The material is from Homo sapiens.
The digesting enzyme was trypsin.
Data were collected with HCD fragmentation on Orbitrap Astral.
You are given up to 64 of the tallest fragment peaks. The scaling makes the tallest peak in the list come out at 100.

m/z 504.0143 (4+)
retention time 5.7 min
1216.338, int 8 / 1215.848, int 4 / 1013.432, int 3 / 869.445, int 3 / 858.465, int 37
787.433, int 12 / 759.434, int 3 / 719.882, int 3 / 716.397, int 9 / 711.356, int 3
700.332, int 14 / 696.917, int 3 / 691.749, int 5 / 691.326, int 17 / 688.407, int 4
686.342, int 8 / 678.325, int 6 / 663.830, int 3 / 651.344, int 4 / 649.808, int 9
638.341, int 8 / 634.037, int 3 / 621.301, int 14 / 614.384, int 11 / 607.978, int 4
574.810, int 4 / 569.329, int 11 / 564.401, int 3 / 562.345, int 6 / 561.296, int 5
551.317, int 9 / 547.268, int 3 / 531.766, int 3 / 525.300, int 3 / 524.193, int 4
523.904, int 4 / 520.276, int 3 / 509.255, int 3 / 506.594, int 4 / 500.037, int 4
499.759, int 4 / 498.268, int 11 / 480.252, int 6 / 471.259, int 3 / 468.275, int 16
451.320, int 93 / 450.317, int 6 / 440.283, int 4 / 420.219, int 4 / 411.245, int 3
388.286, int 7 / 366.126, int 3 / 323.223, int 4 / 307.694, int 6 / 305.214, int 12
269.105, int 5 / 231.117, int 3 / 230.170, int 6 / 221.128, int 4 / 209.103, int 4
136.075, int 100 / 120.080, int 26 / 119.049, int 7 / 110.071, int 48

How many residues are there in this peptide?
Peptide length = 12 residues.

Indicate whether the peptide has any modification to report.
Yes, the peptide carries a TMTpro tag on the N-terminus and a TMTpro tag on K12.

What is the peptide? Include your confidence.
* (tmtpro)-YTFAAHMDGTYK(tmtpro) (confidence 0.99)

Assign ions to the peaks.
451.320 is y1+, 614.384 is y2+, 307.694 is y2++, 468.275 is b1+, 569.329 is b2+, 716.397 is b3+, 787.433 is b4+, 858.465 is b5+, 498.268 is b6++, 621.301 is b8++, 649.808 is b9++, 700.332 is b10++, 551.317 is b2-H2O+, 691.326 is b10-H2O++, 440.283 is a1+, 688.407 is a3+, 759.434 is a4+, 499.759 is precursor-NH3++++, 209.103 is int AH, 269.105 is int HM, 110.071 is imm. H, 120.080 is imm. F, 136.075 is imm. Y, 305.214 is cleaved tag

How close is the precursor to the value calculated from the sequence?
The computed m/z is 504.0153; the error is therefore -2.1 ppm.

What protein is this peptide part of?
Transmembrane emp24 domain-containing protein 2 (TMED2, Q15363), residues 80 to 91.

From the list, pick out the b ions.
b1, b2, b3, b4, b5, b6, b8, b9 and b10.

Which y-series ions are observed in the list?
y1 and y2.